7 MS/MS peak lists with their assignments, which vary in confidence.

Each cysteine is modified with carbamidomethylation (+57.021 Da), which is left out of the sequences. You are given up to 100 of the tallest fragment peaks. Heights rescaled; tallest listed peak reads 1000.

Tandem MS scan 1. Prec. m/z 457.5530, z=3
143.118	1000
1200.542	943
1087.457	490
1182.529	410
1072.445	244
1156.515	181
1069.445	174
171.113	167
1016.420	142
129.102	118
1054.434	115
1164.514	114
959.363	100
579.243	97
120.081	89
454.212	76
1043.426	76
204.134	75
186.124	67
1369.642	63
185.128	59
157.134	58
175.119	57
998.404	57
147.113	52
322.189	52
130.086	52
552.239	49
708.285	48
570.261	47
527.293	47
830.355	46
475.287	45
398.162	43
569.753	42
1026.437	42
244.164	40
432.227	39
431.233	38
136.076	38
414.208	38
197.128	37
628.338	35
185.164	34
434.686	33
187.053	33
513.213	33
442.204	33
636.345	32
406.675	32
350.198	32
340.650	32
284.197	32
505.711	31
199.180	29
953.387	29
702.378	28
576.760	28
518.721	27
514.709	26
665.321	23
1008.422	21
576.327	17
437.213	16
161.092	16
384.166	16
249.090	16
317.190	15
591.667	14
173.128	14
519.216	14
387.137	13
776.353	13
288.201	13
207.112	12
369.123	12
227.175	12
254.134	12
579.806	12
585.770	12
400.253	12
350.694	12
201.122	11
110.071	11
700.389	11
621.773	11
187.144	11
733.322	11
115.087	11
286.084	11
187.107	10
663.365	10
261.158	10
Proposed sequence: GILAADESTGTIGK and a calcium ion in place of two protons (+37.947 Da), position not fixed by the fragments
Confidence: very likely, 90%
Assigned peaks: 147.113 = y1, 204.134 = y2, 475.287 = y5, 663.365 = y7, 830.355 = y8, 1016.420 = y10, 1087.457 = y11, 1200.542 = y12, 171.113 = b2, 284.197 = b3, 708.285 = b7, 953.387 = b10, 1054.434 = b11, 129.102 = y1-H2O, 130.086 = y1-NH3, 186.124 = y2-H2O, 187.107 = y2-NH3, 400.253 = y4-H2O, 201.122 = y4-NH3^2, 406.675 = y8-H2O^2, 998.404 = y10-H2O, 1069.445 = y11-H2O, 1182.529 = y12-H2O, 143.118 = a2, 1026.437 = a11, 157.134 = internal LA-CO, 185.128 = internal LA, 199.180 = internal IL-CO, 227.175 = internal IL

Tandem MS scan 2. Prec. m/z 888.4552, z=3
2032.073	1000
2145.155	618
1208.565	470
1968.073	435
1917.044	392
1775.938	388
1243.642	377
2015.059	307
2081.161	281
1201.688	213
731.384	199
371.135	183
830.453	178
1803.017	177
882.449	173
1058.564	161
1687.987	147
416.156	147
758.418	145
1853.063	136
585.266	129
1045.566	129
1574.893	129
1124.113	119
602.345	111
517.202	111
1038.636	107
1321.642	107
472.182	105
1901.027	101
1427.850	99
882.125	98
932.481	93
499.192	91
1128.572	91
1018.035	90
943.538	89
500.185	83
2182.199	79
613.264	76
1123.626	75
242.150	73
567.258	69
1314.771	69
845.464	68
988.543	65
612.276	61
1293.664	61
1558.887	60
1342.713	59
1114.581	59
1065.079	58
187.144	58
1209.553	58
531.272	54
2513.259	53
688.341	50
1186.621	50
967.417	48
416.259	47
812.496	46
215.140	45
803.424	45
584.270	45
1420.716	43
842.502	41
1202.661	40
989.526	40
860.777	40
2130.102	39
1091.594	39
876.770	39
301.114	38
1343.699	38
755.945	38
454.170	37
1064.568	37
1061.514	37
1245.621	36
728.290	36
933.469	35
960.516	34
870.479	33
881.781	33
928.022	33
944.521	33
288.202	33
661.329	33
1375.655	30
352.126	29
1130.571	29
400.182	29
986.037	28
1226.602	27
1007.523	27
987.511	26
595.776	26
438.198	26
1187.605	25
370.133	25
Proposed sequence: LQVEHPVT(fo)EM(ox)IVGQDLVEWQIR
Confidence: likely, 70%
Lower-ranked matches: (fo)-LQVEHPVTEM(ox)IVGQDLVEWQIR - long shot, 10%; none of these - long shot, 20%
These differ only in where the modification sits.
Assigned peaks, assuming the first: 288.202 = y2, 416.259 = y3, 602.345 = y4, 731.384 = y5, 830.453 = y6, 943.538 = y7, 1058.564 = y8, 1186.621 = y9, 1243.642 = y10, 1342.713 = y11, 242.150 = b2, 932.481 = b8, 531.272 = b9^2, 1208.565 = b10, 1321.642 = b11, 661.329 = b11^2, 1420.716 = b12, 2130.102 = y18-CH4SO, 595.776 = b10-H2O^2, 882.449 = p-H2O^3, 301.114 = internal GQD, 400.182 = internal VGQD

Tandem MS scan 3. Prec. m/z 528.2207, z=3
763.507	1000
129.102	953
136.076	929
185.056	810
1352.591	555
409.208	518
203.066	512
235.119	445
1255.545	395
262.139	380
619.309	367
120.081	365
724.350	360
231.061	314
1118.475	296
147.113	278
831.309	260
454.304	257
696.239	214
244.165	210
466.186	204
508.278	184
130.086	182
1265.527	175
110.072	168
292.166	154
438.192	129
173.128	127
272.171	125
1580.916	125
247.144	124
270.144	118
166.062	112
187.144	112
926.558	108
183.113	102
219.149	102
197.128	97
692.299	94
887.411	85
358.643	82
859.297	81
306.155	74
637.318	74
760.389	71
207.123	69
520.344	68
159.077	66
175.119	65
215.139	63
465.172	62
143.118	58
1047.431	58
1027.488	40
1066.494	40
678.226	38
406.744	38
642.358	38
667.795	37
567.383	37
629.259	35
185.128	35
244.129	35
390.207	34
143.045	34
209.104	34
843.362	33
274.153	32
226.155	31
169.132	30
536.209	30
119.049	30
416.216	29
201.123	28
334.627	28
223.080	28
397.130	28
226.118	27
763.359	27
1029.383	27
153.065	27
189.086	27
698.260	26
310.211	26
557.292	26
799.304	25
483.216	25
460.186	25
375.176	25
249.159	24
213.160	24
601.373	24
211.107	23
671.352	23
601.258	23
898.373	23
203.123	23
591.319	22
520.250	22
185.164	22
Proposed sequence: DDPHACYST(fo)VFDK
Confidence: very likely, 85%
Lower-ranked matches: DDPHACYS(fo)TVFDK - long shot, 5%
These differ only in where the modification sits.
Mods: formylation on T9; Explained intensity: 61%; Cleavages seen: 11 of 12; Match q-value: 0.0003
Assigned peaks, assuming the first: 147.113 = y1, 262.139 = y2, 409.208 = y3, 508.278 = y4, 637.318 = y5, 724.350 = y6, 887.411 = y7, 1118.475 = y9, 1255.545 = y10, 1352.591 = y11, 231.061 = b2, 465.172 = b4, 536.209 = b5, 696.239 = b6, 859.297 = b7, 129.102 = y1-H2O, 130.086 = y1-NH3, 244.129 = y2-H2O, 619.309 = y5-H2O, 667.795 = y11-H2O^2, 678.226 = b6-H2O, 203.066 = a2, 831.309 = a7, 207.123 = internal PH-CO, 209.104 = internal HA, 219.149 = internal VF-CO, 235.119 = internal PH, 247.144 = internal VF, 306.155 = internal PHA, 466.186 = internal PHAC, 110.072 = H immonium, 120.081 = F immonium, 136.076 = Y immonium

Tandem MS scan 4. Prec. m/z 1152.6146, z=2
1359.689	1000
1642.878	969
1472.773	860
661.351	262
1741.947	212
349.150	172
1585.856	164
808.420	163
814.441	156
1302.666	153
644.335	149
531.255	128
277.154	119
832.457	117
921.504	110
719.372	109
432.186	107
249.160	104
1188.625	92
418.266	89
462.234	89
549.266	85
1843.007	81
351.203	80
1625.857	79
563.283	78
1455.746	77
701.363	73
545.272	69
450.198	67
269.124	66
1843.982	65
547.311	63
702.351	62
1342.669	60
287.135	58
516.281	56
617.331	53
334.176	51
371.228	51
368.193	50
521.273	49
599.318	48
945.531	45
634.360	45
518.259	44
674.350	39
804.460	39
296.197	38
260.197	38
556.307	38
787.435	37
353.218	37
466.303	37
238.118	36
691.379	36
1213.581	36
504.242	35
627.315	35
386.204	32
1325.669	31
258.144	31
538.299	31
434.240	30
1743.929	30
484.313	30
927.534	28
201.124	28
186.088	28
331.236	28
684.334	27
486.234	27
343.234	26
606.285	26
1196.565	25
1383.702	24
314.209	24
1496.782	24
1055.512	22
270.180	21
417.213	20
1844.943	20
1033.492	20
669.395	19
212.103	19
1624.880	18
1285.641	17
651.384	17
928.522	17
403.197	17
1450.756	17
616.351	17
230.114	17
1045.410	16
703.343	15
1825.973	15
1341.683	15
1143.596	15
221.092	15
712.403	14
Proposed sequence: IYGQTVGIIGNN(-nh3)GILFNESALK
Confidence: toss-up, 60%
Lower-ranked matches: IYGQTVGIIGN(-nh3)NGILFNESALK - long shot, 15%; none of these - long shot, 25%
These differ only in where the modification sits.
Assigned peaks, assuming the first: 260.197 = y2, 331.236 = y3, 418.266 = y4, 547.311 = y5, 661.351 = y6, 808.420 = y7, 921.504 = y8, 1188.625 = y11, 1302.666 = y12, 1359.689 = y13, 1472.773 = y14, 1585.856 = y15, 1642.878 = y16, 1741.947 = y17, 1843.007 = y18, 277.154 = b2, 334.176 = b3, 462.234 = b4, 563.283 = b5, 719.372 = b7, 832.457 = b8, 945.531 = b9, 314.209 = y3-NH3, 1285.641 = y12-NH3, 1341.683 = y13-H2O, 1342.669 = y13-NH3, 1455.746 = y14-NH3, 1624.880 = y16-H2O, 1825.973 = y18-NH3, 545.272 = b5-H2O, 644.335 = b6-H2O, 701.363 = b7-H2O, 702.351 = b7-NH3, 814.441 = b8-H2O, 927.534 = b9-H2O, 928.522 = b9-NH3, 1625.857 = b16-H2O, 249.160 = a2, 434.240 = a4, 691.379 = a7, 804.460 = a8, 186.088 = internal GQ, 201.124 = internal TV, 212.103 = internal QT-H2O, 221.092 = internal YG, 230.114 = internal QT, 258.144 = internal TVG, 269.124 = internal GQT-H2O, 270.180 = internal VGI, 287.135 = internal GQT, 349.150 = internal YGQ, 371.228 = internal TVGI, 386.204 = internal GQTV, 450.198 = internal YGQT, 504.242 = internal LFNE

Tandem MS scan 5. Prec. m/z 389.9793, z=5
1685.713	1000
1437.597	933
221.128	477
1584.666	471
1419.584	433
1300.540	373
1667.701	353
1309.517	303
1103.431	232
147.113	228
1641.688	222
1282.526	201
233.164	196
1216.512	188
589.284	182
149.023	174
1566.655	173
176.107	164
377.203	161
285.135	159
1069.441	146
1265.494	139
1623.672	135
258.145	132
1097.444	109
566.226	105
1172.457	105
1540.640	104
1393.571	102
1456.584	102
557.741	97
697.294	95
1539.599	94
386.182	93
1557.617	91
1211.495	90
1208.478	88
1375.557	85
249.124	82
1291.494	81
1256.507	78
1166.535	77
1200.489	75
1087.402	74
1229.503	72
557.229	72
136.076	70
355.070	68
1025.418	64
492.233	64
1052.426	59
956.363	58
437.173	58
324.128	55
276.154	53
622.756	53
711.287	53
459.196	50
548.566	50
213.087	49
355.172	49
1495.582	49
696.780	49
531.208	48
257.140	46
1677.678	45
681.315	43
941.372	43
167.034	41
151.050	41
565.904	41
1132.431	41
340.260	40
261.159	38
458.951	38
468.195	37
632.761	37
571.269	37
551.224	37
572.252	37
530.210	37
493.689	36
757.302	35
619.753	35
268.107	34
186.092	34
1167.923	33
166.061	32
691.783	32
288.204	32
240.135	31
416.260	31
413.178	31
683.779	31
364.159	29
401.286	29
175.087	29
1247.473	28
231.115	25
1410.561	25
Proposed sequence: LFTFHADICTLPDTEK + a calcium ion in place of two protons (+37.947 Da) (site open)
Confidence: very likely, 90%
Assigned peaks: 147.113 = y1, 276.154 = y2, 377.203 = y3, 492.233 = y4, 589.284 = y5, 1229.503 = y10, 1300.540 = y11, 1437.597 = y12, 1584.666 = y13, 1685.713 = y14, 261.159 = b2, 622.756 = b10^2, 258.145 = y2-H2O, 571.269 = y5-H2O, 572.252 = y5-NH3, 1211.495 = y10-H2O, 1282.526 = y11-H2O, 1419.584 = y12-H2O, 1566.655 = y13-H2O, 1667.701 = y14-H2O, 233.164 = a2, 213.087 = internal PD, 221.128 = internal FT-CO, 249.124 = internal FT, 257.140 = internal FH-CO, 285.135 = internal FH, 386.182 = internal TFH

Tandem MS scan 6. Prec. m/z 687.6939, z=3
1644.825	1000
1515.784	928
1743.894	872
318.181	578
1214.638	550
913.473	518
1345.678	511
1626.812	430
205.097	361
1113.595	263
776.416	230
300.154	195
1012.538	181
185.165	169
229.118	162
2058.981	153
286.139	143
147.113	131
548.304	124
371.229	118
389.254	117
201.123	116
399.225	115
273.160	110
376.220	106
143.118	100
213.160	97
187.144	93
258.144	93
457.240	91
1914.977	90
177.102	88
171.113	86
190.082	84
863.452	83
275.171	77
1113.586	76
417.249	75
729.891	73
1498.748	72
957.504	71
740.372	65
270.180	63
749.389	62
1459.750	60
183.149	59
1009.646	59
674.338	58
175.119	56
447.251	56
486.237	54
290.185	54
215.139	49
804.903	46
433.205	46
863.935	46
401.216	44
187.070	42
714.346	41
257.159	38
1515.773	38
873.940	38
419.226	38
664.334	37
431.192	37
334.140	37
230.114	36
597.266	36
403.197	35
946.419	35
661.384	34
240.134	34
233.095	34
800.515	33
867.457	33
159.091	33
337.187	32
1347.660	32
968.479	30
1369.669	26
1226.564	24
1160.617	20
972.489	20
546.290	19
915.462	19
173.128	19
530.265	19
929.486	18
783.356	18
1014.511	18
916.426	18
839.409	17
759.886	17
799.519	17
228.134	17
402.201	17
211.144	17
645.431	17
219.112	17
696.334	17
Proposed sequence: FGIVEGLMTTVHS(fo)ITATQK
Confidence: very likely, 90%
Mods: formylation on S13; Explained intensity: 81%; Cleavages seen: 18 of 18; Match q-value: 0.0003
Assigned peaks: 147.113 = y1, 275.171 = y2, 376.220 = y3, 447.251 = y4, 548.304 = y5, 661.384 = y6, 776.416 = y7, 913.473 = y8, 457.240 = y8^2, 1012.538 = y9, 1113.586 = y10, 1214.638 = y11, 1345.678 = y12, 729.891 = y13^2, 1515.784 = y14, 1644.825 = y15, 1743.894 = y16, 957.504 = y18^2, 205.097 = b2, 318.181 = b3, 417.249 = b4, 546.290 = b5, 1914.977 = b18, 257.159 = y2-H2O, 258.144 = y2-NH3, 664.334 = y12-H2O^2, 1498.748 = y14-NH3, 749.389 = y14-H2O^2, 1626.812 = y15-H2O, 863.452 = y16-H2O^2, 863.935 = y16-NH3^2, 177.102 = a2, 290.185 = a3, 389.254 = a4, 143.118 = internal GI-CO, 171.113 = internal GI, 173.128 = internal TV-CO, 185.165 = internal IV-CO, 187.070 = internal EG, 187.144 = internal IT-CO, 201.123 = internal TV, 213.160 = internal IV, 215.139 = internal IT, 229.118 = internal VE, 230.114 = internal TQ, 233.095 = internal MT, 270.180 = internal GIV, 286.139 = internal VEG, 300.154 = internal EGL, 399.225 = internal GIVE, 402.201 = internal TATQ

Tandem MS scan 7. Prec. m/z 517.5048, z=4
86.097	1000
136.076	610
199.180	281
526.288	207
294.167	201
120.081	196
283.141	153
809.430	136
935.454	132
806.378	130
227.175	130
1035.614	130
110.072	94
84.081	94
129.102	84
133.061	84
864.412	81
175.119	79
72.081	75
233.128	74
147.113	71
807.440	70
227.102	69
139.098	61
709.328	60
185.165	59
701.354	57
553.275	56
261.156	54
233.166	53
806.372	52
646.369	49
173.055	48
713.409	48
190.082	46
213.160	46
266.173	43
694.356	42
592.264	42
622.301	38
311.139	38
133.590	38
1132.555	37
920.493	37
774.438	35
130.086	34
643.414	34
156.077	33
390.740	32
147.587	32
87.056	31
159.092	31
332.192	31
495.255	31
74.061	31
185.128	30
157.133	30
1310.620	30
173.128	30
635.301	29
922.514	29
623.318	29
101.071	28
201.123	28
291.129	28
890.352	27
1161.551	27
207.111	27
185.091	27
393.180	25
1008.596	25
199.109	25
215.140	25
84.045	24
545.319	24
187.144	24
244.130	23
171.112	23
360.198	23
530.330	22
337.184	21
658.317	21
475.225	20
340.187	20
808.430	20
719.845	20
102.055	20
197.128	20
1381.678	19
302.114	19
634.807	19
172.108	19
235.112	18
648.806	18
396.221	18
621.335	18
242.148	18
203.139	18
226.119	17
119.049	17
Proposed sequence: RHPYFYAPELLYYANK + a sodium ion in place of a proton (+21.982 Da) (site open)
Confidence: very likely, 90%
Assigned peaks: 147.113 = y1, 74.061 = y1^2, 261.156 = y2, 332.192 = y3, 495.255 = y4, 658.317 = y5, 1132.555 = y9, 294.167 = b2, 147.587 = b2^2, 701.354 = b5, 864.412 = b6, 935.454 = b7, 592.264 = b9^2, 648.806 = b10^2, 129.102 = y1-H2O, 130.086 = y1-NH3, 244.130 = y2-NH3, 266.173 = a2, 199.180 = internal LL-CO, 227.175 = internal LL, 283.141 = internal YF-CO, 311.139 = internal YF, 84.081 = K-NH3 immonium, 86.097 = L/I immonium, 87.056 = N immonium, 110.072 = H immonium, 120.081 = F immonium, 136.076 = Y immonium

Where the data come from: Sample source (organism): Arabidopsis thaliana. The proteins were cleaved with trypsin. The instrument used was Q Exactive HF. Multiply charged fragments may be listed at their singly charged m/z, since the data were charge-deconvoluted.